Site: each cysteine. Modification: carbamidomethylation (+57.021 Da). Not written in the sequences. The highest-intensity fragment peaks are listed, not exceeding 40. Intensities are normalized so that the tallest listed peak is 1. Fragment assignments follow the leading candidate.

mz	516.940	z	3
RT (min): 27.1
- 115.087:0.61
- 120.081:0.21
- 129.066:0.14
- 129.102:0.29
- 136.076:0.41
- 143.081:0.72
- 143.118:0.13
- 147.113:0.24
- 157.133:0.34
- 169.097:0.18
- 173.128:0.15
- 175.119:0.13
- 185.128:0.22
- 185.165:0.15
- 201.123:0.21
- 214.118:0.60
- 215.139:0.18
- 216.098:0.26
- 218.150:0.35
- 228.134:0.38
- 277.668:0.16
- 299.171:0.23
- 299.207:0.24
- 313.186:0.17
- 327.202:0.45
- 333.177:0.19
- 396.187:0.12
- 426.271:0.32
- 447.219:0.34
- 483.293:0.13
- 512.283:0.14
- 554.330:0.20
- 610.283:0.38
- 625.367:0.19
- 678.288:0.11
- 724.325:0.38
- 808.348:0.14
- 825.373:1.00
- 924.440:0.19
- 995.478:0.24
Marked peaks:
* 147.11 = y(1) +K
* 218.15 = y(2) +A
* 333.18 = y(3) +D
* 447.22 = y(4) +N
* 610.28 = y(5) +Y
* 724.33 = y(6) +N
* 825.37 = y(7) +T
* 924.44 = y(8) +V
* 995.48 = y(9) +A
* 143.08 = b(2) +AA
* 214.12 = b(3) +A
* 327.20 = b(4) +I
* 426.27 = b(5) +V
* 554.33 = b(6) +Q
* 625.37 = b(7) +A
* 129.10 = y(1)-18
* 201.12 = y(2)-17
* 808.35 = y(7)-17
* 115.09 = a(2)
* 299.21 = a(4)
* 157.13 = int. AI-28
* 185.13 = int. AI
* 216.10 = int. TN
* 228.13 = int. VQ
* 299.17 = int. VQA
* 136.08 = Y immonium
Ranking:
* AAAIVQAVTNYNDAK: 99%
PTMs: none
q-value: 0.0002
Protein: Pyridoxal 5'-phosphate synthase subunit PdxS (pdxS, C7GBJ9)
Location: 252-266
Neutral mass: 1547.798 Da
Residues whose order the peaks leave open: none

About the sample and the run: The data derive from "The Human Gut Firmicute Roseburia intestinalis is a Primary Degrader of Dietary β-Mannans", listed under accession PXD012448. The sample was prepared from Roseburia intestinalis L1-82. Conditions of this sample: strain: L1-82; genome: PRJNA30005; medium: YCFA with 0.5% acetylated galactoglucomannan; time: mid-exponential phase. Enzyme used for proteolysis: trypsin. Recorded with HCD fragmentation (instrument: Q Exactive).